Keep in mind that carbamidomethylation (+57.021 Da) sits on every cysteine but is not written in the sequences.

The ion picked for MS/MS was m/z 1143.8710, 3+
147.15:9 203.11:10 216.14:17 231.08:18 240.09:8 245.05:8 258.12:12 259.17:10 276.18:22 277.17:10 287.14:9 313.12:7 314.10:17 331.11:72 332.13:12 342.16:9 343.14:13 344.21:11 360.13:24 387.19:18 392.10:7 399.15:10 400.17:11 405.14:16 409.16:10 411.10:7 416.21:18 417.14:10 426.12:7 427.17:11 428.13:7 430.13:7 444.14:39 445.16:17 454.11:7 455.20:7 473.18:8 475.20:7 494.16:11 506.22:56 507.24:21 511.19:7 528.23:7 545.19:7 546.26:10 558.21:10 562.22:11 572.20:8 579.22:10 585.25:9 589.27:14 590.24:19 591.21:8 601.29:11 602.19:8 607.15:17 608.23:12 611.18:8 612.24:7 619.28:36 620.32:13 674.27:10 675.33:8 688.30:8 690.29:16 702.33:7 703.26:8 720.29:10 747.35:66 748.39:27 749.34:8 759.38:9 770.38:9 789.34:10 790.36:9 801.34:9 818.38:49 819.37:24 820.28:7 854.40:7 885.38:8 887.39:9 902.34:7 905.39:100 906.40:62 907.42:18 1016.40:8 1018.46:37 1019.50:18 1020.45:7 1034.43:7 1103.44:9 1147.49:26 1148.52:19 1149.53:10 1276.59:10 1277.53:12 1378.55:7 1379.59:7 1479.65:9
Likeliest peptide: TNDLYLSNLDKETEADETTEEISAGALTEEK
Probability correct: 0.99
Elemental formula: C143H229N35O62
Monoisotopic mass: 3428.5842 Da
Bond coverage: 20 of 30
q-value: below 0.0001
Protein: Protein serine/threonine phosphatase (Tery_3509, Q10YS5)
Position in protein: 327-357
Organism: Trichodesmium erythraeum
Measured neutral mass: 3428.591 Da
Identified fragments: 147.15 y1 | 203.11 y3^2+ | 216.14 b2 | 258.12 y2-H2O | 276.18 y2 | 313.12 b3-H2O | 314.10 b3-NH3 | 331.11 b3 | 405.14 y3 | 416.21 a4 | 426.12 b4-H2O | 427.17 b4-NH3 | 444.14 b4 | 506.22 y4 | 507.24 y4 isotope | 579.22 a5 | 589.27 b5-H2O | 590.24 b5-NH3 | 591.21 b5-NH3 isotope | 601.29 y5-H2O | 607.15 b5 | 619.28 y5 | 620.32 y5 isotope | 690.29 y6 | 702.33 b6-H2O | 703.26 b6-NH3 | 720.29 b6 | 747.35 y7 | 748.39 y7 isotope | 789.34 b7-H2O | 801.34 y8-NH3 | 818.38 y8 | 819.37 y8 isotope | 854.40 b15^2+ | 887.39 y9-H2O | 905.39 y9 | 906.40 y9 isotope | 1016.40 b9-H2O | 1018.46 y10 | 1019.50 y10 isotope | 1034.43 b9 | 1147.49 y11 | 1148.52 y11 isotope | 1276.59 y12 | 1277.53 b11 | 1479.65 a13

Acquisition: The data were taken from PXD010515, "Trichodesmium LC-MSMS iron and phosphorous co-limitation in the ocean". Derived from Trichodesmium erythraeum IMS101. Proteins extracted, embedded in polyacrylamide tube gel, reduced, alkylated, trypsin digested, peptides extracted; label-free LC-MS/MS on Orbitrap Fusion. Sample conditions: strain: IMS101. Proteolysis was carried out with trypsin. Data were collected on Orbitrap Fusion. The fragment scans are low resolution (about ±0.5 m/z).